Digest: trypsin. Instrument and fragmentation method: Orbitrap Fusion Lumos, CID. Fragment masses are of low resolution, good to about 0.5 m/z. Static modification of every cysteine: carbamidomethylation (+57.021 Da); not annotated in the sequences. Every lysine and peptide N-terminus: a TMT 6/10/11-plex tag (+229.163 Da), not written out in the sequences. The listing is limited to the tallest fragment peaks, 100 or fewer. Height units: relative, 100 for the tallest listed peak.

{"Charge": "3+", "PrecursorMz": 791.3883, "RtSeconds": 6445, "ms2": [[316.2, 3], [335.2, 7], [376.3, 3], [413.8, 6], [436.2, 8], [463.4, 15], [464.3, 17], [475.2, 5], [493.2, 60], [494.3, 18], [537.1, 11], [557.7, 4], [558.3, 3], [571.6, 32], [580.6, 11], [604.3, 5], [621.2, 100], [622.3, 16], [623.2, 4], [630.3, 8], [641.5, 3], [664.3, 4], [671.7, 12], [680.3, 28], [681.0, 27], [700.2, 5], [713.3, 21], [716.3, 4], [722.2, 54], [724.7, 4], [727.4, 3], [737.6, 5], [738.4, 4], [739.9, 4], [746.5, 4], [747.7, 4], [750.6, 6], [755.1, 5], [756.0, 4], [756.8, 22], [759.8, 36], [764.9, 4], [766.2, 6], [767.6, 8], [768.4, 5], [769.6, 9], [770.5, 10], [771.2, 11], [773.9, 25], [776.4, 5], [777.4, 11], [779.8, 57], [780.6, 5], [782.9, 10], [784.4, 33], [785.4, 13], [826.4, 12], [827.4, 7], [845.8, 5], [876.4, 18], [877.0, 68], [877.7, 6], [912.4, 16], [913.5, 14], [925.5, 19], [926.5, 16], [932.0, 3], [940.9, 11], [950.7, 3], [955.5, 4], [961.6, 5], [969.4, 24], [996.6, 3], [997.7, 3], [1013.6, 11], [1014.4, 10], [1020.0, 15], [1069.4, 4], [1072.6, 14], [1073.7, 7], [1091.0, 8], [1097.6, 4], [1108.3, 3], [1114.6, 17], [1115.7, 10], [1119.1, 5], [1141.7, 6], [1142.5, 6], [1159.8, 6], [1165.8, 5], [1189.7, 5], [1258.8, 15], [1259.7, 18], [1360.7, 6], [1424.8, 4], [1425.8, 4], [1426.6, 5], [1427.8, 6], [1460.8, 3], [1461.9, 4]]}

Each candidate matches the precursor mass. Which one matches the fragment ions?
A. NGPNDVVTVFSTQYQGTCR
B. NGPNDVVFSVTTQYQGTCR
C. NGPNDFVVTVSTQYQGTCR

B - NGPNDVVFSVTTQYQGTCR. b and y ions matched: 13 for A, 18 for B and 11 for C.

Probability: 99%
Peak identities:
- y2+, 335.2
- y3+, 436.2
- y4+, 493.2
- y5+, 621.2
- y6+, 784.4
- y7+, 912.4
- y8+, 1013.6
- y9+, 1114.6
- y9++, 557.7
- y13++, 773.9
- b5+, 727.4
- b6+, 826.4
- b7+, 925.5
- b7++, 463.4
- b8+, 1072.6
- b9++, 580.6
- b10+, 1258.8
- b10++, 630.3
- b11++, 680.3
- b12+, 1460.8
- b14++, 876.4
- b15++, 940.9
- b16++, 969.4
- y4-H2O+, 475.2
- y5-NH3+, 604.3
- b9-H2O+, 1141.7
- b9-H2O++, 571.6
- b12-H2O++, 722.2
- a1+, 316.2
- y4+ isotope, 494.3
- y5+ isotope, 622.3
- y6+ isotope, 785.4
- b6+ isotope, 827.4
- b8+ isotope, 1073.7
- y9+ isotope, 1115.7